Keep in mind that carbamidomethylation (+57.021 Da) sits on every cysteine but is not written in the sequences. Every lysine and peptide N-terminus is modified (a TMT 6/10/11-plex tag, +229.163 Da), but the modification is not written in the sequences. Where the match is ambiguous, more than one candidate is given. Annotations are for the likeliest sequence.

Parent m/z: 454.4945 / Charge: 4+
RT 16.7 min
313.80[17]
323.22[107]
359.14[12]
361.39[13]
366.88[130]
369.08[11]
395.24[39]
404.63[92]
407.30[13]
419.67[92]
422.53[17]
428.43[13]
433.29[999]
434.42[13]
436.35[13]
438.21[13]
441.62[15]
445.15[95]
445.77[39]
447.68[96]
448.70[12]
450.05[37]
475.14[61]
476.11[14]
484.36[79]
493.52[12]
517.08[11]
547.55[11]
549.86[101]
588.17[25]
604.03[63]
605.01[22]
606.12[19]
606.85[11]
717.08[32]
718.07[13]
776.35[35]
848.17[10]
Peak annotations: {"y4": 475.14, "y5": 604.03, "y6": 717.08, "b3++": 419.67, "b4++": 484.36, "b5++": 549.86, "b5+++": 366.88, "b7+++": 447.68, "p-H2O++++": 450.05, "y4 M+1": 476.11, "y5 M+1": 605.01, "y6 M+1": 718.07}
Match: KNHEMLEGNER
Posterior probability: 95%
Alternatives: none in contention
Molecular formula: C70[13C]8H129N21[15N]2O24S | Share of listed intensity explained: 31% | Protein: Glutamate receptor 2 (Gria2, P23819) | Species: Mus musculus

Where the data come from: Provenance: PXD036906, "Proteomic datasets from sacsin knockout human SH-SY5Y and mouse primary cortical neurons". Biological source: Mus musculus. Proteolysis was carried out with trypsin. Precursors were fragmented using CID. Fragment tolerance: 0.5 m/z.